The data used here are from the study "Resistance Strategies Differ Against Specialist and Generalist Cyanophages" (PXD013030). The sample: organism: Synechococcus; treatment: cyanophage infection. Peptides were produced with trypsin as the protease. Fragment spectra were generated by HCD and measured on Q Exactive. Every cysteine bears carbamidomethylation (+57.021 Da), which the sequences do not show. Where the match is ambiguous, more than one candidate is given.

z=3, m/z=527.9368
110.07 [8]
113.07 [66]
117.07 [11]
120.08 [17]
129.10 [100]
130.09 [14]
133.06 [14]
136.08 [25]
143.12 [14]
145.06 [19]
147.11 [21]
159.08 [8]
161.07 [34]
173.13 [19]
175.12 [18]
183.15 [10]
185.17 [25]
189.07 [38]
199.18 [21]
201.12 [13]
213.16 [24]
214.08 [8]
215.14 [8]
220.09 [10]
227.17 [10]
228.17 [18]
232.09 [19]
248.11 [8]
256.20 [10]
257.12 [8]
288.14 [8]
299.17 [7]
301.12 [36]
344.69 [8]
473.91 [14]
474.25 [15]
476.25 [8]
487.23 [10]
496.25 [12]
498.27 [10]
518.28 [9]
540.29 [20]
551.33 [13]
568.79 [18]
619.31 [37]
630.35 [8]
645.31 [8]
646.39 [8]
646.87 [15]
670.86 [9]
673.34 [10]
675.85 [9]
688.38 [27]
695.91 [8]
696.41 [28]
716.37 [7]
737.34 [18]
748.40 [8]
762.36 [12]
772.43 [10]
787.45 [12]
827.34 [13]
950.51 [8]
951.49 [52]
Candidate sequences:
#1 SGSLTGEYVHGAYLK (0.99)
PTMs: none; Monoisotopic mass: 1580.7835 Da; Precursor error: +3.2 ppm; Explained intensity: 32%; Bond coverage: 9 of 14; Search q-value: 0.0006; Precursor neutral mass: 1580.789 Da; Stretches of unproven order: S1-G2, G6-E7, G11-L14
Peaks accounted for: 110.07 -> imm(H) | 117.07 -> a(2) | 129.10 -> y(1)-18 | 130.09 -> y(1)-17 | 136.08 -> imm(Y) | 145.06 -> b(2) | 147.11 -> y(1) | 214.08 -> b(3)-18 | 232.09 -> b(3) | 344.69 -> y(6)^2 | 551.33 -> y(5) | 568.79 -> y(10)^2 | 619.31 -> y(11)^2 | 675.85 -> y(12)^2 | 688.38 -> y(6) | 787.45 -> y(7) | 950.51 -> y(8)